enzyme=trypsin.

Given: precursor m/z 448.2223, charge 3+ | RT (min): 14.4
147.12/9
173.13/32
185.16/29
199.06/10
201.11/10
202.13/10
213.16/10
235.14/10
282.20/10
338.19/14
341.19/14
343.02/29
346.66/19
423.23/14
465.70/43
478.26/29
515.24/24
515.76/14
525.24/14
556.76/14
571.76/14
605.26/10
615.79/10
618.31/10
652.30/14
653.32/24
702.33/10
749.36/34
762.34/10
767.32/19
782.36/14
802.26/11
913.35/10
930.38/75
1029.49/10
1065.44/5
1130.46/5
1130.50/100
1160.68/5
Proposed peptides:
- LVTVYC[Carbamidomethyl]EHGHK, probability 99%
Calculated monoisotopic mass: 1341.6500 Da
Explained intensity: 52%
Bonds covered: 7 of 10
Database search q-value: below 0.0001
Residues whose order the peaks leave open: L1-V2, C6-E7, G9-H10
Fragment matches:
147.12/9 y1
173.13/32 ?
185.16/29 a2
199.06/10 ?
201.11/10 ?
202.13/10 ?
213.16/10 b2
235.14/10 ?
282.20/10 ?
338.19/14 ?
341.19/14 y3
343.02/29 ?
346.66/19 ?
423.23/14 ?
465.70/43 y7++
478.26/29 y4
515.24/24 y8++
515.76/14 ?
525.24/14 ?
556.76/14 y9-H2O++
571.76/14 ?
605.26/10 ?
615.79/10 ?
618.31/10 ?
652.30/14 ?
653.32/24 ?
702.33/10 ?
749.36/34 ?
762.34/10 ?
767.32/19 y6
782.36/14 ?
802.26/11 ?
913.35/10 y7-NH3
930.38/75 y7
1029.49/10 y8
1065.44/5 ?
1130.46/5 ?
1130.50/100 y9
1160.68/5 ?